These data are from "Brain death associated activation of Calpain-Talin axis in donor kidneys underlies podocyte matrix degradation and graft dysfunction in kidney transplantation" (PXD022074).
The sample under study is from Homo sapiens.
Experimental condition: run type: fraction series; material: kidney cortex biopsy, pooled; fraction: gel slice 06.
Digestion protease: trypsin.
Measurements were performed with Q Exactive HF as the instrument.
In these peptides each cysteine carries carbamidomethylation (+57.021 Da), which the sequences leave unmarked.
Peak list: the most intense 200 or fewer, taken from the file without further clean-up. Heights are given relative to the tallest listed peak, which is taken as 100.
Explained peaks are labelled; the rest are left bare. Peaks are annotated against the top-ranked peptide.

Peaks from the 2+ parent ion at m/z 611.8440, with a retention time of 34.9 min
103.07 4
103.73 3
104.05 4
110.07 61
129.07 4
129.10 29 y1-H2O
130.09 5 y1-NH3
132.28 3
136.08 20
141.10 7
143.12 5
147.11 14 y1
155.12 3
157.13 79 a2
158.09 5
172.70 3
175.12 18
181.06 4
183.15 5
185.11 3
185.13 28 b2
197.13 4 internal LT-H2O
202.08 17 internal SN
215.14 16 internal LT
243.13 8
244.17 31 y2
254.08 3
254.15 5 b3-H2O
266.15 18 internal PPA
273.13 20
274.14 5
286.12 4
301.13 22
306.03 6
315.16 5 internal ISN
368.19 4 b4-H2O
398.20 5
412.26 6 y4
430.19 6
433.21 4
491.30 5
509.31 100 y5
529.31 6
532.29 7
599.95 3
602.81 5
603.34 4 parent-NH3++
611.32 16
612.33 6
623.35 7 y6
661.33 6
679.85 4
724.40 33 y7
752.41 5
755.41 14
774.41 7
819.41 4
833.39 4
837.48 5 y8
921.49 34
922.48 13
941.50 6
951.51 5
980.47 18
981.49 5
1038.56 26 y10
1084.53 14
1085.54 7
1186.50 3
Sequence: AISNLTNPPAPK
Confidence: very strong, 99%
Next best: none found
Modified residues: none
Mass error: +1.4 ppm
Cleavages seen: 8 of 11
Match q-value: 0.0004
Residues whose order the peaks leave open: A1-I2, S3-N4, P9-A10